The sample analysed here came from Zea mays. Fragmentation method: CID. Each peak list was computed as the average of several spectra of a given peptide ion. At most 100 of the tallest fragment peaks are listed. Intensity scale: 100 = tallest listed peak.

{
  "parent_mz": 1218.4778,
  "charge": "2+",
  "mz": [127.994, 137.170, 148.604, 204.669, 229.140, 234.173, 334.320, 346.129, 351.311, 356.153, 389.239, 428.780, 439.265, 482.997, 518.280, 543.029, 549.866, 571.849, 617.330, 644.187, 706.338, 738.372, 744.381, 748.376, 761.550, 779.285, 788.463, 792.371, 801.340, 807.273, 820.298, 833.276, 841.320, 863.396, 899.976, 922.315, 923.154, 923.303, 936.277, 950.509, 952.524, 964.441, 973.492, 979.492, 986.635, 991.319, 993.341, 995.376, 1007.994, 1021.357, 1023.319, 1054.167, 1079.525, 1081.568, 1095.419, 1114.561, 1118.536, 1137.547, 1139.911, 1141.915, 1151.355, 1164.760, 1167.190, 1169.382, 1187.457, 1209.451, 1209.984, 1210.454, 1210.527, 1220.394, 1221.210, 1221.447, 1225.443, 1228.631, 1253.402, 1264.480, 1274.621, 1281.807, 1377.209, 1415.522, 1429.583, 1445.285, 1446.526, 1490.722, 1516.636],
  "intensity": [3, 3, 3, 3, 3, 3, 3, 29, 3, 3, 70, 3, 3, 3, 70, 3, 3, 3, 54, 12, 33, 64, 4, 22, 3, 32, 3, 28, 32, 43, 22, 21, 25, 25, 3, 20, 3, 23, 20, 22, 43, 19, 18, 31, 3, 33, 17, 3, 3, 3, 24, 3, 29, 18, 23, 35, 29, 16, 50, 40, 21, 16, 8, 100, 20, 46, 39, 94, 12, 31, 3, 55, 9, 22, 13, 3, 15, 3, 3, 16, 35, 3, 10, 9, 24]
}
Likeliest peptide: SAADC[Carbamidomethyl]SQSDSC[Carbamidomethyl]TSDTDMVELEK - 90%
Chemical formula: C92H150N26O45S3 | Calculated monoisotopic mass: 2434.9411 Da | Explained intensity: 37% | Cleavages seen: 10 of 21
Fragment ions: y3 (389.24), y4 (518.28), y5 (617.33), y6 (748.38), a8 (779.29), b8 (807.27), y7 (863.40), b9 (922.32), y8 (964.44), b10-18 (991.32), y9 (1079.53), y19-17^2 (1095.42), b11-18 (1151.36), b11 (1169.38), precursor-18^2 (1209.45), precursor-17^2 (1209.98), b12-17 (1253.40)